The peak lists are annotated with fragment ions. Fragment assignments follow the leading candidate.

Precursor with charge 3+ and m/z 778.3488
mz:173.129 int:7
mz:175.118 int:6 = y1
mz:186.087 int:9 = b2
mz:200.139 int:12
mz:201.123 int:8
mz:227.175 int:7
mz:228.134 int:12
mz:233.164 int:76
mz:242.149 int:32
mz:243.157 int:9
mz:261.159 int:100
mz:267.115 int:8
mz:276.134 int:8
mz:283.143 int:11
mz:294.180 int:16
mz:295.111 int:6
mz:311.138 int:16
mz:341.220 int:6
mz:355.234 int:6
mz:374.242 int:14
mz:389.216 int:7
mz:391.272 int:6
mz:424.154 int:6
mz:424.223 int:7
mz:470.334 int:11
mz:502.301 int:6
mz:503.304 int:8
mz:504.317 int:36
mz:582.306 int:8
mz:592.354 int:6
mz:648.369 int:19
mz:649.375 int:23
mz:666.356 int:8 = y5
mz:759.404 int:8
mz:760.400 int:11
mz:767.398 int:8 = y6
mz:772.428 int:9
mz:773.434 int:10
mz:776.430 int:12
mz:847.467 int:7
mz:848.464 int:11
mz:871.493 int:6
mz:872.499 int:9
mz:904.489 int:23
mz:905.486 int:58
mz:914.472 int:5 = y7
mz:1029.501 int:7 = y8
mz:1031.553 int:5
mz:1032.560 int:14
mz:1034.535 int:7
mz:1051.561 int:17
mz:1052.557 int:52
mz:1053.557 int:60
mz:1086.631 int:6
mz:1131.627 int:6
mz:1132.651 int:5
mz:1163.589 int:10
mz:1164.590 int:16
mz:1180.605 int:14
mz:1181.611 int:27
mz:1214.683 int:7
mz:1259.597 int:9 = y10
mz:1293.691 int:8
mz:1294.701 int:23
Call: NADYFSNYVTEDFTTYINR
How sure: 90%
Modifications: none
Elemental formula: C105H145N25O36
Matched intensity: 5%
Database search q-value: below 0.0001
Protein: OTU domain-containing protein 5 (OTUD5, Q96G74)
Residues: 254-272
Taxon: Homo sapiens
Order not fixed by the main ion series: N1-A2, D3-V9, T10-E11, T15-N18

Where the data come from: The sample analysed here came from Homo sapiens. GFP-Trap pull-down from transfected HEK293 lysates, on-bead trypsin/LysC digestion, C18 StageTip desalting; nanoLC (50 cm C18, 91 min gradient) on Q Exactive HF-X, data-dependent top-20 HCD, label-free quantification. Proteolysis: trypsin. Spectra were acquired by HCD fragmentation; the instrument was Q Exactive HF-X.